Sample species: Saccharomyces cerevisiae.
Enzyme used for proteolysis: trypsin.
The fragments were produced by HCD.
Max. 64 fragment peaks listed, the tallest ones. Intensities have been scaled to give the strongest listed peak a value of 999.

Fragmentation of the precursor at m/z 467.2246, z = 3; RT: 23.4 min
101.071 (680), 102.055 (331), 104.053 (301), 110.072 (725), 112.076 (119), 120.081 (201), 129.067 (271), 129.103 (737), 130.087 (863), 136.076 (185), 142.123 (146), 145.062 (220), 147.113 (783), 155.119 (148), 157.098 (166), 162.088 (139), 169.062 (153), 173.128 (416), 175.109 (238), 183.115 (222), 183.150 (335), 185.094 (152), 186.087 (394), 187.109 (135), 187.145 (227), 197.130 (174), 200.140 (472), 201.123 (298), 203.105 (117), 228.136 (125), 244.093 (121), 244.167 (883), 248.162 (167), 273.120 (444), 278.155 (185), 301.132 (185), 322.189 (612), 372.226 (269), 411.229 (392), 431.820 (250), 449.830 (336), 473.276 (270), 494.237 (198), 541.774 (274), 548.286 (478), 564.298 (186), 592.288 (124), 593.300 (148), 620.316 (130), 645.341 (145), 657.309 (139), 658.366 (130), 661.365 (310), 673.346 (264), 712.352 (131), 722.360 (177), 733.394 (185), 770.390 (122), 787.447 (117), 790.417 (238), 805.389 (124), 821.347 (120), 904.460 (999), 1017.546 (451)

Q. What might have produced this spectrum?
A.
1. TTDPDHIENVMK (confident)

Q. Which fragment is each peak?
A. 147.113 -> y1, 278.155 -> y2, 620.316 -> y5, 733.394 -> y6, 541.774 -> y9++, 203.105 -> b2, 129.103 -> y1-H2O, 130.087 -> y1-NH3, 185.094 -> b2-H2O, 175.109 -> a2, 494.237 -> int HIEN, 102.055 -> imm E, 104.053 -> imm M, 110.072 -> imm H

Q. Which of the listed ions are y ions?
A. y1, y2, y5, y6 and y9.

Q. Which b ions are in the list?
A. b2.

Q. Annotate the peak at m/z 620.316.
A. The ion observed at m/z 620.316 is y5. It represents the last 5 residues (ENVMK), charge 1+.